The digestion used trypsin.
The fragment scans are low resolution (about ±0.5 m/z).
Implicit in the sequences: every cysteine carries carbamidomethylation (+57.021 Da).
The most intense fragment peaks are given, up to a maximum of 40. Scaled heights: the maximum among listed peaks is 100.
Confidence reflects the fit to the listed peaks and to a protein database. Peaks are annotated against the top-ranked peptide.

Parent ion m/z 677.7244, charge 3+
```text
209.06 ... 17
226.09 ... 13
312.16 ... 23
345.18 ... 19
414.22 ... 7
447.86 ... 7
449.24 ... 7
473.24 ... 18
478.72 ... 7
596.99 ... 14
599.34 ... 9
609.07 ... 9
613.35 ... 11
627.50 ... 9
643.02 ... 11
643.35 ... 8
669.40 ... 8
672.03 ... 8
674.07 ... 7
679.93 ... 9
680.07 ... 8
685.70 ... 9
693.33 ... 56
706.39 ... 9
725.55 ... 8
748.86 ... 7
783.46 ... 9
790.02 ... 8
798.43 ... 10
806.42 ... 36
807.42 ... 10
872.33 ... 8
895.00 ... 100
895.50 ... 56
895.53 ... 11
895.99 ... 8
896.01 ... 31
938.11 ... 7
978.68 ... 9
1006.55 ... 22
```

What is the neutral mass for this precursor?
2030.151 Da, found by subtracting 1.00728 from the m/z and multiplying the difference by 3.

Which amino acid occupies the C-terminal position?
Lysine [K].

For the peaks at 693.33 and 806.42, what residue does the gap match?
The interval measures 113.09 and matches leucine or isoleucine (L/I), residue mass 113.08.

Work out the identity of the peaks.
y4^2+	209.06
b2-NH3	226.09
a3	312.16
y3	345.18
b8^2+	449.24
y5	473.24
y17^3+	596.99
b11^2+	613.35
prec-H2O^3+	672.03
y13-H2O^2+	674.07
y7	693.33
b7	798.43
y8	806.42
y8 M+1	807.42
y17^2+	895.00
y10	1006.55

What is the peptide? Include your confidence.
NKPTLIMVKTVIGYGAPTK
Confidence: very strong, 99%
Other possibilities: -